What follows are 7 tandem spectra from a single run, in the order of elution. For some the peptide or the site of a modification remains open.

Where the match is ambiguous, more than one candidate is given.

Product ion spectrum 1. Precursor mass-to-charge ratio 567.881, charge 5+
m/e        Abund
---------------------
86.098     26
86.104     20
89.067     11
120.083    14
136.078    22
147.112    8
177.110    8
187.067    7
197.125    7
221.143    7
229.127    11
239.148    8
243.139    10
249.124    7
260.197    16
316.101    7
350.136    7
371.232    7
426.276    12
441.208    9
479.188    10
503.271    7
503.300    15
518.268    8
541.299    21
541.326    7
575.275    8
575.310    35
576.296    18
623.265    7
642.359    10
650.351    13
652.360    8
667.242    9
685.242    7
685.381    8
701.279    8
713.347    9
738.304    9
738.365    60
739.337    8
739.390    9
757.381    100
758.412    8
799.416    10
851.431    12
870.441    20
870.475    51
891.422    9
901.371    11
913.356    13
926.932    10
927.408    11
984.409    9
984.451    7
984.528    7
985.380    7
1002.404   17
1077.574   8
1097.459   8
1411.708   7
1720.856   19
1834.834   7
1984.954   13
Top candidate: VRLGDTDLIAEVEH(cam)DYTIYGEELK
Chance of being right: 0.40
Runners-up: VRLGDTDLIAE(cam)VEHDYTIYGEELK (confidence 0.10); VRLGDTDLIAEVE(cam)HDYTIYGEELK (confidence 0.10); VRLGDTDLIAEVEHD(cam)YTIYGEELK (confidence 0.10)
Matched peaks (top candidate): 86.10 (L/I immonium); 136.08 (Y immonium); 147.11 (y_1); 239.15 (b_2-NH3); 260.20 (y_2); 350.14 (internal YGE); 371.23 (y_3-H2O); 426.28 (b_4); 541.30 (b_5); 575.31 (y_5); 642.36 (b_6); 738.37 (y_6); 757.38 (b_7); 870.48 (b_8); 891.42 (y_14(2+)); 926.93 (y_15(2+)); 1720.86 (b_15); 1834.83 (y_15-H2O); 1984.95 (b_17)

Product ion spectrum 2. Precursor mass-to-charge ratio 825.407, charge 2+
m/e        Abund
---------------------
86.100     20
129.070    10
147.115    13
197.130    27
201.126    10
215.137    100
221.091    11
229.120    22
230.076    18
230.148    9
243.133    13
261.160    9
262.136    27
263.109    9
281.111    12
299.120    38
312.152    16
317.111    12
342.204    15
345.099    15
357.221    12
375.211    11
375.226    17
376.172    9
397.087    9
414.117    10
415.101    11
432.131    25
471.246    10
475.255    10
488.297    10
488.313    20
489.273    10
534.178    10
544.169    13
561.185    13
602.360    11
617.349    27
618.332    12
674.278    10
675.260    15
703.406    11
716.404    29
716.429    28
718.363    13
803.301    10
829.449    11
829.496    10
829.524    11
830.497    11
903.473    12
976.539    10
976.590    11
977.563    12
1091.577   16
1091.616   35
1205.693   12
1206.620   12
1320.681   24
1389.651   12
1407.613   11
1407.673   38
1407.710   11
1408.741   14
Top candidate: EISNN(deam)DFLVEILDK
Chance of being right: 0.90
Runners-up: EISN(deam)NDFLVEILDK (confidence 0.05)
Matched peaks (top candidate): 86.10 (L/I immonium); 147.12 (y_1); 215.14 (a_2); 243.13 (b_2); 262.14 (y_2); 312.15 (b_3-H2O); 317.11 (internal SNN(deam)); 342.20 (internal LVE); 357.22 (y_3-H2O); 375.23 (y_3); 471.25 (internal EILD); 475.26 (internal DFLV); 488.31 (y_4); 489.27 (internal FLVE); 617.35 (y_5); 674.28 (b_6); 716.43 (y_6); 829.50 (y_7); 976.59 (y_8); 1091.62 (y_9); 1206.62 (y_10); 1320.68 (y_11); 1407.71 (y_12)

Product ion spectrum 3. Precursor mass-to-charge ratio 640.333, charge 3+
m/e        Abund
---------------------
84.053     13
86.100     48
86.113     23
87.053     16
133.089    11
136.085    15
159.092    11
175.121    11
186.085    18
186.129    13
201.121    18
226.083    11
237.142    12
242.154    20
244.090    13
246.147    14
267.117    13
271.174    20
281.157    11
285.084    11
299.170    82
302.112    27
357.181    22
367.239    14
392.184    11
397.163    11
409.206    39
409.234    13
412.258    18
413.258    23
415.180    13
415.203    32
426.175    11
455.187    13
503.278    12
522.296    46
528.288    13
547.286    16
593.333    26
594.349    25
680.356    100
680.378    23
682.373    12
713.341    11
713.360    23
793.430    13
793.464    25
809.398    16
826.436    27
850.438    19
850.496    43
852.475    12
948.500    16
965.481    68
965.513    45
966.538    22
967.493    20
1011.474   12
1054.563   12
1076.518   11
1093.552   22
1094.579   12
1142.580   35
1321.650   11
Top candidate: NALLWDLQN(deam)GLSALYAR
Chance of being right: 0.95
Runners-up: -
Matched peaks: 159.09 (W immonium); 175.12 (y_1); 186.09 (b_2); 271.17 (a_3); 281.16 (b_3-H2O); 299.17 (b_3); 412.26 (b_4); 522.30 (y_4); 547.29 (y_10(2+)); 593.33 (y_5); 680.38 (y_6); 713.36 (b_6); 793.46 (y_7); 826.44 (b_7); 965.51 (y_9); 1076.52 (y_10-NH3); 1093.55 (y_10); 1321.65 (y_12)

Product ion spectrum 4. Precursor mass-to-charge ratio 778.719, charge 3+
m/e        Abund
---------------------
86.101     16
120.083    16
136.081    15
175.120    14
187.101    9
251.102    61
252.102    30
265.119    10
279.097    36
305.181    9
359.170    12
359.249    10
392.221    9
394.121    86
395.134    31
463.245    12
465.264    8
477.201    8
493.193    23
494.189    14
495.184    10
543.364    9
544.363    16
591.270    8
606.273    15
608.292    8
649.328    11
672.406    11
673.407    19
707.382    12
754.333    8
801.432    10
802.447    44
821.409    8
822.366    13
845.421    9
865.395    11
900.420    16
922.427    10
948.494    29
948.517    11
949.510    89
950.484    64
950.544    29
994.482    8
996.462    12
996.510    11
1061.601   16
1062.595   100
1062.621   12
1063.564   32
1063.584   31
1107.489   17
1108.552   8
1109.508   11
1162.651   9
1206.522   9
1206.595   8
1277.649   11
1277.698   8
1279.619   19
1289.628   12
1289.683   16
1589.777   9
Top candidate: FFNNITYLIVDGNNMIASTGK with an M+2 precursor
Chance of being right: 0.35
Runners-up: FFNNITYIIVDGNNMIASTGK with an M+2 precursor (confidence 0.35)
Matched peaks (top candidate): 120.08 (F immonium); 305.18 (y_3); 392.22 (y_4); 463.25 (y_5); 707.38 (y_7); 821.41 (y_8); 900.42 (b_7); 1107.49 (y_11); 1206.60 (y_12)

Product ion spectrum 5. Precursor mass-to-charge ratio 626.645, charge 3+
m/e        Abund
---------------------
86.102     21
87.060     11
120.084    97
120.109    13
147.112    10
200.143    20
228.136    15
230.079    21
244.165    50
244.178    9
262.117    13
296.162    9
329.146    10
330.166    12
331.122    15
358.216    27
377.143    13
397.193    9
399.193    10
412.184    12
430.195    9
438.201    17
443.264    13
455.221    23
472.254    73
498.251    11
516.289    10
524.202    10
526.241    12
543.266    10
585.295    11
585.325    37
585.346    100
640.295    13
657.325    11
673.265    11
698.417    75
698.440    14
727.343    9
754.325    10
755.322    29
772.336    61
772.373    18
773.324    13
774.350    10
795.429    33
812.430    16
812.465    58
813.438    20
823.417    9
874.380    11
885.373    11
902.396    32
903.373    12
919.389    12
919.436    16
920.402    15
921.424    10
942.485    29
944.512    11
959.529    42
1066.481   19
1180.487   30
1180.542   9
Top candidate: VN(deam)NTLNDFFNLLNNPK
Chance of being right: 0.70
Runners-up: VNN(deam)TLNDFFNLLNNPK (confidence 0.30)
Matched peaks (top candidate): 147.11 (y_1); 228.14 (internal LN); 244.17 (y_2); 262.12 (internal FN); 329.15 (b_3); 331.12 (internal N(deam)NT); 377.14 (internal NDF); 412.18 (b_4-H2O); 430.20 (b_4); 455.22 (y_4-NH3); 472.25 (y_4); 526.24 (b_5-NH3); 543.27 (b_5); 585.33 (y_5); 640.30 (b_6-NH3); 657.33 (b_6); 698.42 (y_6); 754.33 (b_7-H2O); 755.32 (b_7-NH3); 772.34 (b_7); 795.43 (y_7-NH3); 812.47 (y_7); 823.42 (y_14-H2O(2+)); 902.40 (b_8-NH3); 959.53 (y_8); 1066.48 (b_9); 1180.54 (b_10)

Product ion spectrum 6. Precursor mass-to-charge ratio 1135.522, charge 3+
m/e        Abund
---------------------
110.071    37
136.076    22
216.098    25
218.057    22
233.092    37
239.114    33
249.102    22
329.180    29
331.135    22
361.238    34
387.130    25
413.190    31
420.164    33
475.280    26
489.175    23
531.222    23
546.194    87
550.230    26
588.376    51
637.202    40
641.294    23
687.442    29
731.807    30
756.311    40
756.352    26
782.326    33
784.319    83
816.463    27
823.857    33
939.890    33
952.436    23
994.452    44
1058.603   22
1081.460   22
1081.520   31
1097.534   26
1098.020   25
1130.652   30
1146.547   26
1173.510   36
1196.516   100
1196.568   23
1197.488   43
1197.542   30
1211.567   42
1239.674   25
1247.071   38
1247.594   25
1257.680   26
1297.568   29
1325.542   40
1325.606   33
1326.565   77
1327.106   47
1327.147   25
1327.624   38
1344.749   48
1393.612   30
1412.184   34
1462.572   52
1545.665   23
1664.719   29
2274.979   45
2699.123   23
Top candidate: DYDRYAPLSDEHTTMTYSQALEEVLNTLK with an M+1 precursor
Chance of being right: 0.99
Runners-up: -
Matched peaks: 110.07 (H immonium); 136.08 (Y immonium); 216.10 (internal SQ); 233.09 (internal TM); 239.11 (internal HT); 329.18 (internal LNT); 361.24 (y_3); 475.28 (y_4); 550.23 (b_4); 588.38 (y_5); 687.44 (y_6); 731.81 (b_12(2+)); 782.33 (b_13(2+)); 784.32 (b_6); 816.46 (y_7); 823.86 (b_14-H2O(2+)); 939.89 (b_16-H2O(2+)); 994.45 (b_8); 1058.60 (y_9); 1173.51 (b_20(2+)); 1196.52 (b_10); 1196.57 (y_21-H2O(2+)); 1239.67 (y_11-H2O); 1257.68 (y_11); 1297.57 (a_11); 1325.54 (b_11); 1344.75 (y_12); 1545.67 (b_13-H2O); 1664.72 (b_14); 2274.98 (b_19); 2699.12 (b_23-H2O)

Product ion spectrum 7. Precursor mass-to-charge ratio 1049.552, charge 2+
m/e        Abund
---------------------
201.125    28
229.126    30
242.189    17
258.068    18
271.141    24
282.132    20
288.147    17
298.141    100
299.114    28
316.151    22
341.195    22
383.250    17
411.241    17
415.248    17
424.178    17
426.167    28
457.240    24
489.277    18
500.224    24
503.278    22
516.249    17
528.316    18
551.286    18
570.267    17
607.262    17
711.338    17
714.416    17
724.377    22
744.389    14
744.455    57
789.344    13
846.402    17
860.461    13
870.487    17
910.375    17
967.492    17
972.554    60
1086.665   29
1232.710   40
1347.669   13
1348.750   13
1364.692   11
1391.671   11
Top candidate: DLSLSAYDFLIDKIDQIK with an M+1 precursor
Chance of being right: 0.60
Runners-up: -
Matched peaks: 201.13 (a_2); 298.14 (b_3-H2O); 316.15 (b_3); 503.28 (y_4); 744.46 (y_6); 967.49 (b_17-NH3(2+)); 972.55 (y_8); 1232.71 (y_10)

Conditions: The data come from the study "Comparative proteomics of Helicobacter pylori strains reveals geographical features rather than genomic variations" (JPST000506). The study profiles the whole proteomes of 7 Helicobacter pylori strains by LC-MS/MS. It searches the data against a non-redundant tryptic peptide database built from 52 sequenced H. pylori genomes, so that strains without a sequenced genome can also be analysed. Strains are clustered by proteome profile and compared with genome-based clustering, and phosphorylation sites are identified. Experimental condition: organism: Helicobacter pylori. The peptides result from digestion with trypsin.